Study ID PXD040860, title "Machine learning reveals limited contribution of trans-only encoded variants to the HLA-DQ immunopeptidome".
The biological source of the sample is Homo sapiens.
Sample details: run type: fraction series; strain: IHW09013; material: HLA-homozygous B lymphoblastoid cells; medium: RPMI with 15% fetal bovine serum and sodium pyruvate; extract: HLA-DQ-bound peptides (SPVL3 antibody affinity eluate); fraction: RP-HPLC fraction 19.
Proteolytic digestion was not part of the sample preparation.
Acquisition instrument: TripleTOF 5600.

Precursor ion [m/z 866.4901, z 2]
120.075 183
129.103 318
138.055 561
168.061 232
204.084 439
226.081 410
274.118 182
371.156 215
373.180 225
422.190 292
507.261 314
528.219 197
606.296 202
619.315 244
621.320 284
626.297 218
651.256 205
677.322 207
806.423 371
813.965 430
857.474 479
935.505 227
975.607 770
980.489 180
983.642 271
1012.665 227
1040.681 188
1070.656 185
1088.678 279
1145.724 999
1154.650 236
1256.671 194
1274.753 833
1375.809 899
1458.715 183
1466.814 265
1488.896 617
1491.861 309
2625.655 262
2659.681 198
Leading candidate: ENLTEGIKLRASKSVS - 0.99
PTMs: none | Formula: C73H130N22O26 | Theoretical neutral mass: 1730.9527 Da | Bonds covered: 9 of 15 | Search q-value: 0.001 | Order not fixed by the main ion series: E1-N2, K8-R10, S12-V15
Peaks accounted for:
- y5, 507.261
- y9, 975.607
- y10, 1088.678
- y11, 1145.724
- y12, 1274.753
- y13, 1375.809
- y14, 1488.896
- b10, 1154.650
- b15²⁺, 813.965
- y10-H2O, 1070.656
- b2-H2O, 226.081
- b6-H2O, 626.297
- p-H2O²⁺, 857.474